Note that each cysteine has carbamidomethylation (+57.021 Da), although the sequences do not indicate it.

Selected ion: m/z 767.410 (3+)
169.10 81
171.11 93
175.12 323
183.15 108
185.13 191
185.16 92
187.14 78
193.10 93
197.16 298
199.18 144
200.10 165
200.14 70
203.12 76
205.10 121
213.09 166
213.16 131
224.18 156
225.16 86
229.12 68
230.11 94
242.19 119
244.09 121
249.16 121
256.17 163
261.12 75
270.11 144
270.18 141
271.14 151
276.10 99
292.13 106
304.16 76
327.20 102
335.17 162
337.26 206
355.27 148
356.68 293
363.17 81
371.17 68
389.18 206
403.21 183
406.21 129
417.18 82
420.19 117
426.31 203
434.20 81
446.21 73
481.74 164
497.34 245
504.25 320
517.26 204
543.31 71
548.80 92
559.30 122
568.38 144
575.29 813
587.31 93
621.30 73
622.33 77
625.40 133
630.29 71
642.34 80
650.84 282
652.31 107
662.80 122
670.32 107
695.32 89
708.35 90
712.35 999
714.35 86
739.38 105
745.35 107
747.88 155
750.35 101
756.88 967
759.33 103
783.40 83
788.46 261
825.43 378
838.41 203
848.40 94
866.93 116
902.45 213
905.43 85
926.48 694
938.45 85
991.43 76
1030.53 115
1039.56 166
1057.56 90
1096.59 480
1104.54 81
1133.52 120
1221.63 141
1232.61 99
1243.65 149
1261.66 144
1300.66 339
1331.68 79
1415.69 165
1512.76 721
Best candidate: KLLAAAGYPDGFGLTLHATNNR (firm)
Mods: none; Molecular formula: C103H162N30O30; Matched intensity: 69%; Bonds covered: 19 of 21; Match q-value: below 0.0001; Taxon: Cupriavidus metallidurans; Precursor neutral mass: 2299.208 Da
Annotated peaks: int(GL) at 171.11 | y1+ at 175.12 | int(LA) at 185.13 | int(AAG) at 200.10 | int(GF) at 205.10 | int(PD) at 213.09 | b2-H2O+ at 224.18 | b2-NH3+ at 225.16 | b2+ at 242.19 | int(LAA) at 256.17 | int(YP) at 261.12 | int(PDG) at 270.11 | int(AAAG) at 271.14 | int(AGY) at 292.13 | int(LAAA) at 327.20 | b3-H2O+ at 337.26 | b3+ at 355.27 | y6++ at 356.68 | int(AAGY) at 363.17 | int(AGYP) at 389.18 | y3+ at 403.21 | b4+ at 426.31 | b5+ at 497.34 | y4+ at 504.25 | y10++ at 548.80 | b6+ at 568.38 | y5+ at 575.29 | y11++ at 622.33 | b7+ at 625.40 | y12++ at 650.84 | y6-NH3+ at 695.32 | y13++ at 708.35 | y6+ at 712.35 | y14-H2O++ at 747.88 | y14++ at 756.88 | b8+ at 788.46 | y7+ at 825.43 | y15++ at 838.41 | y16++ at 866.93 | y17++ at 902.45 | y8+ at 926.48 | y9+ at 1039.56 | b11+ at 1057.56 | y10+ at 1096.59 | y11+ at 1243.65 | b13+ at 1261.66 | y12+ at 1300.66 | y13+ at 1415.69 | y14+ at 1512.76

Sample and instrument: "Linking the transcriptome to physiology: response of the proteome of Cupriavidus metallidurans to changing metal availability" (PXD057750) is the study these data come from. Taxonomy: Cupriavidus metallidurans CH34. The sample: medium: Tris-buffered mineral salt medium with sodium gluconate. Enzymatic digestion was performed using trypsin. These are HCD spectra acquired on Orbitrap Exploris 480.